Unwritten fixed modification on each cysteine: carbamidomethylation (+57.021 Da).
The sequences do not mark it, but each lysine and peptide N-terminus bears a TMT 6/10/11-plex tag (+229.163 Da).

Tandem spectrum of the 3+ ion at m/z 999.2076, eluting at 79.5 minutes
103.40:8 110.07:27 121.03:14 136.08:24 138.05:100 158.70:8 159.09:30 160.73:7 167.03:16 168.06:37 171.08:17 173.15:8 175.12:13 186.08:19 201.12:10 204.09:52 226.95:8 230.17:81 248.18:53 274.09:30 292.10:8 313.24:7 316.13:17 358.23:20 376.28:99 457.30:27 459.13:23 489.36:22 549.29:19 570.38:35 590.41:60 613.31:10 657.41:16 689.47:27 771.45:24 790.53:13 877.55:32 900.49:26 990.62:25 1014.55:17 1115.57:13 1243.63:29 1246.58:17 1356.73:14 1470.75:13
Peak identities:
imm Y: 136.08
internal LS: 201.12
whole tag: 230.17
internal NSN: 316.13
b1: 358.23
y1: 376.28
b2: 457.30
y2: 489.36
b3: 570.38
y3: 590.41
b4: 657.41
y4: 689.47
b5: 771.45
y5: 790.53
y6: 877.55
b6: 900.49
y7: 990.62
b7: 1014.55
b8: 1115.57
b9: 1243.63
b10: 1356.73
b11: 1470.75
Ranking:
1) QVLSNENTQLNSNNGYLSTVTIK: near certain
PTMs: only the fixed ones
Formula: C123[13C]8H217N33[15N]2O44
Intensity explained: 55%
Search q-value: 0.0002
Source protein: Complement C3 (C3, Q2UVX4)
Location: 67-89
Organism: Bos taurus
Neutral mass: 2994.601 Da
Stretches of unproven order: S12-Y16

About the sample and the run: The sample under study is from Bos taurus. The sample: strain: Holstein; material: blood plasma. Protein digestion was performed with trypsin. The experiment used Q Exactive Plus as its mass spectrometer.